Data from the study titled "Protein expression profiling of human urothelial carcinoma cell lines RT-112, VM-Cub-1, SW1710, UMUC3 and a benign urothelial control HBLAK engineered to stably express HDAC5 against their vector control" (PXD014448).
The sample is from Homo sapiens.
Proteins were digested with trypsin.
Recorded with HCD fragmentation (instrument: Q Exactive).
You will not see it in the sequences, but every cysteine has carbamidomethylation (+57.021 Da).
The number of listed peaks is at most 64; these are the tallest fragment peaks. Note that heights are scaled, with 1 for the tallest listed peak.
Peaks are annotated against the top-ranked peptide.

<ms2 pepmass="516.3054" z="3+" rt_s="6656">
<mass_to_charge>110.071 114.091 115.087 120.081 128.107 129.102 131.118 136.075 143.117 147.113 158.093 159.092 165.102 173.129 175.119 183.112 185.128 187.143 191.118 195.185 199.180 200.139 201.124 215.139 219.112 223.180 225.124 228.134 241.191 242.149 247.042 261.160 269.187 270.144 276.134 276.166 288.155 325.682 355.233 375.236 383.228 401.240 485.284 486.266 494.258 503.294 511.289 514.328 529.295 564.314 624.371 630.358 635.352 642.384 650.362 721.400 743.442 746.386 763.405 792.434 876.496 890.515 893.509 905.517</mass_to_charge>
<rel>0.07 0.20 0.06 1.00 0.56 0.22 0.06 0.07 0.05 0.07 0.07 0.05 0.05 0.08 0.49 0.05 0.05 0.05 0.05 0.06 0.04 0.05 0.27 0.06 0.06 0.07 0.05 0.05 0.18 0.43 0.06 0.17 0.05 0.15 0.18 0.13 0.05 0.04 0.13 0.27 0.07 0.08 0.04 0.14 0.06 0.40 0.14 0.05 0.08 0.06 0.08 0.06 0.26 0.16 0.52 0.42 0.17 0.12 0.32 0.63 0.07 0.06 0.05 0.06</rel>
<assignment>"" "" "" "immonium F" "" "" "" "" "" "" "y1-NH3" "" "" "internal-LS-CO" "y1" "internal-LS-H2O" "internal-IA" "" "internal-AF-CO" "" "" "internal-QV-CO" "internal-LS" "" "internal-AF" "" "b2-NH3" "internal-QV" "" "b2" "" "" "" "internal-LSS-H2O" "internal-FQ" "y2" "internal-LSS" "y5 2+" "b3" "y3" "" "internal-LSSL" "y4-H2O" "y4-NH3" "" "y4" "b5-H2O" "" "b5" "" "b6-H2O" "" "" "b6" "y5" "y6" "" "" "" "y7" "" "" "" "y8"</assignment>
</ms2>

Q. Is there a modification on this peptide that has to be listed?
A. None to report.

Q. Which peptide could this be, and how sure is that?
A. {"IQLSSLIAAFQVTR": "high"}

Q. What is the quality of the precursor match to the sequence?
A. Since the calculated m/z is 516.3032, the error works out to +4.2 ppm.

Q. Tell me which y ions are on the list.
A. y1, y2, y3, y4, y5, y6, y7 and y8.